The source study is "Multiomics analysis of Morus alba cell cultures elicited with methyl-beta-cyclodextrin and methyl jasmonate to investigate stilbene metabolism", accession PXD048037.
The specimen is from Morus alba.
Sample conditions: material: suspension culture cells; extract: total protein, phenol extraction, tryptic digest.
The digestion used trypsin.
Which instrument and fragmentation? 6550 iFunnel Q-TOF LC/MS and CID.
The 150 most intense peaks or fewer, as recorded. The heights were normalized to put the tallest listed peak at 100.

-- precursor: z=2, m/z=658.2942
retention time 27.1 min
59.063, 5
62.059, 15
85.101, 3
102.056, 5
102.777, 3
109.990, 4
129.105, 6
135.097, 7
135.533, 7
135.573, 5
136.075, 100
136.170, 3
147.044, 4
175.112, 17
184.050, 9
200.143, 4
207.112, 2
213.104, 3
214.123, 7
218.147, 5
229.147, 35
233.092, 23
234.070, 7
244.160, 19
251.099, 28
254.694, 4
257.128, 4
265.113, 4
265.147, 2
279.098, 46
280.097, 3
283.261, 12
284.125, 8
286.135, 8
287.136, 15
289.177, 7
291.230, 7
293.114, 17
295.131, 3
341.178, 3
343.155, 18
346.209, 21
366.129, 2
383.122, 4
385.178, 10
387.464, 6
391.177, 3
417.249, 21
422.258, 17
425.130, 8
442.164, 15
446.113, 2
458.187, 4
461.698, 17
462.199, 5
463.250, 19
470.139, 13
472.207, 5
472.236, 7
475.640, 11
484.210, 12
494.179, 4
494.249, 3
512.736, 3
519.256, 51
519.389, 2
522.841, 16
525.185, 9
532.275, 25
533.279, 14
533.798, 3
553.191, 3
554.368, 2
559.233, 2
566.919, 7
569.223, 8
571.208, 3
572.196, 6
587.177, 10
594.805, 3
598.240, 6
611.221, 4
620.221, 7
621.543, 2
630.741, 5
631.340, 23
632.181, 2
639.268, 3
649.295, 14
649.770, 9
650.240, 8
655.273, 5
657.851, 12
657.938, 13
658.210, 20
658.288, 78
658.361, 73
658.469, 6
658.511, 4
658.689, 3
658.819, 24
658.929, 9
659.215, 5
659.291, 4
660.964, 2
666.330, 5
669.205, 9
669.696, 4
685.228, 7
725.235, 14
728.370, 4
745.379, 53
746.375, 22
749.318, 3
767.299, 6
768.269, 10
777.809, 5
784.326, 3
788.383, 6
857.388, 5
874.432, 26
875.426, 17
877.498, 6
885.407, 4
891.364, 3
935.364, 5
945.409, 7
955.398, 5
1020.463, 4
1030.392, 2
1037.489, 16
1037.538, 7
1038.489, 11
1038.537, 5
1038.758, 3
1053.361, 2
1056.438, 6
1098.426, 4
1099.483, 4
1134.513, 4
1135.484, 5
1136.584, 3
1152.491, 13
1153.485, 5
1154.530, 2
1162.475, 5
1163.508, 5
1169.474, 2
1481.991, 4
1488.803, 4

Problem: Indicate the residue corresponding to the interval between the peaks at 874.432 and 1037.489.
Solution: Gap of 163.057 observed, consistent with residue mass 163.063 for tyrosine (Y).

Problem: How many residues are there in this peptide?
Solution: Residues: 12.

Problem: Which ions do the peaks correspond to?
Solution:
m/z 218.147: y2+
m/z 346.209: y4+
m/z 417.249: y5+
m/z 532.275: y6+
m/z 631.340: y7+
m/z 745.379: y8+
m/z 874.432: y9+
m/z 1037.489: y10+
m/z 519.256: y10++
m/z 279.098: b2+
m/z 442.164: b3+
m/z 571.208: b4+
m/z 784.326: b6+
m/z 1098.426: b10+
m/z 1169.474: b11+
m/z 728.370: y8-NH3+
m/z 857.388: y9-NH3+
m/z 1020.463: y10-NH3+
m/z 1134.513: y11-H2O+
m/z 1135.484: y11-NH3+
m/z 553.191: b4-H2O+
m/z 767.299: b6-NH3+
m/z 251.099: a2+
m/z 649.295: p-H2O++
m/z 649.770: p-NH3++
m/z 293.114: internal YE
m/z 458.187: internal ENVD
m/z 102.056: Imm-E
m/z 136.075: Imm-Y
m/z 533.279: y6+ isotope
m/z 1038.489: y10+ isotope

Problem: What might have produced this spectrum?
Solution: YDYENVDAGAAK 0.99

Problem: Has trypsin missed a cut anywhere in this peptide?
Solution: The peptide contains none.

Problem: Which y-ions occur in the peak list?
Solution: y2, y4, y5, y6, y7, y8, y9 and y10.